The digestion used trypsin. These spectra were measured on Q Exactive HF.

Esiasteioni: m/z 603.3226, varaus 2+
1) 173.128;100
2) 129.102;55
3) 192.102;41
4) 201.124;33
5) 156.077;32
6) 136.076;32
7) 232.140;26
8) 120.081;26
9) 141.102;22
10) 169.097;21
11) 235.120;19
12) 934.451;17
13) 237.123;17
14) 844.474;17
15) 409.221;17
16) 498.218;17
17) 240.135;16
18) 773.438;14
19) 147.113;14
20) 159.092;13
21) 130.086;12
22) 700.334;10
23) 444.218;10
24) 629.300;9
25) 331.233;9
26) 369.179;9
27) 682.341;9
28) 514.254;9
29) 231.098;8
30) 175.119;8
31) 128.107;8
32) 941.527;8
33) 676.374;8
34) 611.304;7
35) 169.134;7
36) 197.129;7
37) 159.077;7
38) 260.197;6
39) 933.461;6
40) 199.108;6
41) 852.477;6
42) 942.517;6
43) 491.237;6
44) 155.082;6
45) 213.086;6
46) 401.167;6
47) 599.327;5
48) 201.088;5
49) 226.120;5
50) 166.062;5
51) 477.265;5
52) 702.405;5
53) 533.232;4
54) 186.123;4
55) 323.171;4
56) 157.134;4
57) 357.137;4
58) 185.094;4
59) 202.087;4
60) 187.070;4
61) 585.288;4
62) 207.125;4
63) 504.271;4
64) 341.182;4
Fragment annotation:
| m/z | ion |
|---|---|
| 147.11 | y1+ |
| 260.20 | y2+ |
| 331.23 | y3+ |
| 702.41 | y6+ |
| 773.44 | y7+ |
| 844.47 | y8+ |
| 941.53 | y9+ |
| 129.10 | y1-H2O+ |
| 130.09 | y1-NH3+ |
| 237.12 | a2+ |
| 136.08 | Y immonium |
Best match: YTPAAEEIAIK
Chance of being right: 0.95
Calculated mass: 1204.6340 Da
Precursor error: -2.7 ppm
Matched intensity: 23%
Measured neutral mass: 1204.631 Da
Peptide ends: one end was not made by the enzyme